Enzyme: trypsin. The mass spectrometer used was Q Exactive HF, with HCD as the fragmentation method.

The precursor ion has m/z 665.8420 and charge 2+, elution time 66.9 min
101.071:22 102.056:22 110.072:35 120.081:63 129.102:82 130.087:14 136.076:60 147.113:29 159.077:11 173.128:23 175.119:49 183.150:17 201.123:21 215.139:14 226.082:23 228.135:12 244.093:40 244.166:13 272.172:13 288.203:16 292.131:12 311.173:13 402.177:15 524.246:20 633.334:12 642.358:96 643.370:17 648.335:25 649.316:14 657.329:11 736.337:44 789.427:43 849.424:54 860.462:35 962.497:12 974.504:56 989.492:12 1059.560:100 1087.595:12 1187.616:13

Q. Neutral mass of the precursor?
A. A neutral mass of 1329.669 Da follows from (m/z − 1.00728) × 2.

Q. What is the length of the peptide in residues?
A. Number of residues: 11.

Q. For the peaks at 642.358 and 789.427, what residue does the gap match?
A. The separation is 147.069, consistent with phenylalanine (F) at residue mass 147.068.

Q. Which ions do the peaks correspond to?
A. 101.071 (immonium Q); 102.056 (a1); 120.081 (immonium F); 175.119 (y1); 226.082 (b2-H2O); 228.135 (int NI); 244.093 (b2); 288.203 (y2); 524.246 (b5-H2O); 642.358 (y5); 657.329 (prec-NH3(2+)); 789.427 (y6); 860.462 (y7); 974.504 (y8); 1087.595 (y9)

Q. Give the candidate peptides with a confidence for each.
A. ENINAFPQEIR [firm]

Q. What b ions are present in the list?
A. b2.

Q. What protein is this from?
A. Cysteine-rich DPF motif domain-containing protein 1 (CDPF1, Q6NVV7), residues 92 to 102.

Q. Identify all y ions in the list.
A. y1, y2, y5, y6, y7, y8 and y9.